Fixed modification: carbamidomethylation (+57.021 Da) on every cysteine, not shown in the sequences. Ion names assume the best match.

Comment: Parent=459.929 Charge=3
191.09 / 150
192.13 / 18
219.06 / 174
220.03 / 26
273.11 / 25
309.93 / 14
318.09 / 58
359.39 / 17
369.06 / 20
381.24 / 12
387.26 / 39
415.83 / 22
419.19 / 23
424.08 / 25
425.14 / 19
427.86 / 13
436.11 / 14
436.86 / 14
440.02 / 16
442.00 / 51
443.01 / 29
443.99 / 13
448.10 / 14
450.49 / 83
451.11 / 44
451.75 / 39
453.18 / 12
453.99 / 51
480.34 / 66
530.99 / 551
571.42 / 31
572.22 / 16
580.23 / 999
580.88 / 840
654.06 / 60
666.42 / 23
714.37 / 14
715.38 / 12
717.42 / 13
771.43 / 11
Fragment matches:
| m/z | ion |
|---|---|
| 415.83 | y7^2 |
| 480.34 | y8^2 |
| 530.99 | y9^2 |
| 580.23 | y10^2 |
| 654.06 | y11^2 |
| 219.06 | b2 |
| 318.09 | b3 |
| 419.19 | b4 |
| 571.42 | y10-H2O^2 |
| 191.09 | a2 |
| 453.99 | prec-H2O^3 |
Proposed sequence: AFVTELVDSLKR - 99%
Monoisotopic mass: 1376.7664 Da; Cleavages seen: 5 of 11; Observed mass: 1376.765 Da; Order not fixed by the main ion series: L6-R12

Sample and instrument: Only two runs are present: one labelled as a control and one labelled 'PDSSalt', probably a salt treatment or a different sample type. Digested with trypsin. Fragmentation | CID. MS2 resolution: low (0.5 m/z tolerance).